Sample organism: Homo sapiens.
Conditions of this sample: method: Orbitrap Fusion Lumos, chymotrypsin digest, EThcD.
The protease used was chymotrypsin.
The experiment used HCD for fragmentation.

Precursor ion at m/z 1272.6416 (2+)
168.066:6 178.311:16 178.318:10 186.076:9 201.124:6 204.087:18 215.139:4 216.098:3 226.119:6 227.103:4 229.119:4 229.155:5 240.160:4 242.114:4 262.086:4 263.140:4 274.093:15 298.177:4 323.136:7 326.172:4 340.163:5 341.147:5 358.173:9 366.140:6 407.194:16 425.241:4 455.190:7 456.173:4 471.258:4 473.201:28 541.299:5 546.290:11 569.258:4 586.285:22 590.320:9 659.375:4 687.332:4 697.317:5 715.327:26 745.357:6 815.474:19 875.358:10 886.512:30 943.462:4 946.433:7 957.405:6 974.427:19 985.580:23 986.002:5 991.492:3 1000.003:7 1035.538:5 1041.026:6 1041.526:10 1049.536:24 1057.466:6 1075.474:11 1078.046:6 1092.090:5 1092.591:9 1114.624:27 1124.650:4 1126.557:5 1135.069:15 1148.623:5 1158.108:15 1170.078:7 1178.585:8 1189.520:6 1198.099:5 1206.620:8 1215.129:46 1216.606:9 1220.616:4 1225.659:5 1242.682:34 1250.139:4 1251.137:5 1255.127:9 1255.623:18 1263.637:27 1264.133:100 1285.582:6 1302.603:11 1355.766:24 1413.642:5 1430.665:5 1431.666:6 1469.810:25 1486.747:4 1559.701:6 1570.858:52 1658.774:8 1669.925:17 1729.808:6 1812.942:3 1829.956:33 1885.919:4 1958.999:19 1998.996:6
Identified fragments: 201.12: internal-VT | 216.10: internal-TN | 229.12: internal-DL | 340.16: b_3-H2O | 341.15: b_3-NH3 | 358.17: b_3 | 455.19: b_4-H2O | 456.17: b_4-NH3 | 471.26: internal-NKDL | 473.20: b_4 | 546.29: y_6 | 569.26: b_5-NH3 | 586.29: b_5 | 659.38: y_7 | 687.33: a_6 | 697.32: b_6-H2O | 715.33: b_6 | 815.47: y_8 | 875.36: b_7 | 886.51: y_9 | 943.46: b_16²⁺ | 946.43: a_8 | 957.41: b_8-NH3 | 974.43: b_8 | 985.58: y_10 | 991.49: b_17-NH3²⁺ | 1000.00: b_17²⁺ | 1041.03: b_18-NH3²⁺ | 1041.53: b_18-NH3²⁺ 13C | 1049.54: b_18²⁺ | 1057.47: b_9-H2O | 1075.47: b_9 | 1078.05: b_19²⁺ | 1114.62: y_11 | 1126.56: b_20-NH3²⁺ | 1135.07: b_20²⁺ | 1158.11: y_21²⁺ | 1170.08: b_21-NH3²⁺ | 1178.59: b_21²⁺ | 1189.52: b_10 | 1198.10: b_22-H2O²⁺ | 1206.62: y_22-NH3²⁺ | 1215.13: y_22²⁺ | 1225.66: y_12-NH3 | 1242.68: y_12 | 1263.64: p-H2O²⁺ | 1264.13: p-NH3²⁺ | 1285.58: b_11-NH3 | 1302.60: b_11 | 1355.77: y_13 | 1413.64: b_12-NH3 | 1430.67: b_12 | 1431.67: b_12 13C | 1469.81: y_14 | 1559.70: b_13 | 1570.86: y_15 | 1658.77: b_14 | 1669.93: y_16 | 1729.81: b_15 | 1812.94: y_17-NH3 | 1829.96: y_17 | 1885.92: b_16 | 1959.00: y_18 | 1999.00: b_17
Suggested sequence: DNKDLEC(cam)VTNLQEVARIVGNSGL
Probability correct: 0.99
PTMs: carbamidomethylation on C7
Precursor mass error: +1.4 ppm
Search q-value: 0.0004
Protein: Lysosomal protective protein (CTSA, P10619)
Residues: 250-272
Taxon: Homo sapiens
Observed mass: 2543.269 Da